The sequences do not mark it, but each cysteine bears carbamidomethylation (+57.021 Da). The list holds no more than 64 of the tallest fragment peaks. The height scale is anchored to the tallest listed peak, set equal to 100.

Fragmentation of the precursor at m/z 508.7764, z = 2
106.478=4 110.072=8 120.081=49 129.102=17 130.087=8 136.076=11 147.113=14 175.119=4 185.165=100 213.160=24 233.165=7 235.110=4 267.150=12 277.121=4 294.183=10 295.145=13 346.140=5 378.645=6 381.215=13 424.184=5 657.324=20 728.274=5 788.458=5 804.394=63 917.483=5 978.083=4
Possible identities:
#1 VIFFESFK, secure
PTMs: none
Monoisotopic mass: 1015.5379 Da
Error: +0.4 ppm
Intensity explained: 85%
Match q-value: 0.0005
Stretches of unproven order: F4-E5
Assignments:
| m/z | ion |
|---|---|
| 185.165 | a2 |
| 804.394 | y6 |
| 120.081 | imm F |
| 213.160 | b2 |
| 657.324 | y5 |
| 129.102 | y1-18 |
| 147.113 | y1 |
| 381.215 | y3 |
| 295.145 | internal FF |
| 267.150 | internal FF-28 |
| 294.183 | y2 |
| 130.087 | y1-17 |
| 917.483 | y7 |
| 277.121 | internal FE |
| 235.110 | internal SF |

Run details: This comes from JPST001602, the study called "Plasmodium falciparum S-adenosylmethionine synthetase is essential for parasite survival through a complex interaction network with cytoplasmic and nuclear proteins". Recorded for this sample: organism: Plasmodium falciparum; strain: NF54; extract: streptavidin pull-down of biotinylated proteins; method: nanoLC-MS/MS Orbitrap Exploris 480 DDA positive mode. Protein digestion was performed with trypsin. Fragmentation: HCD.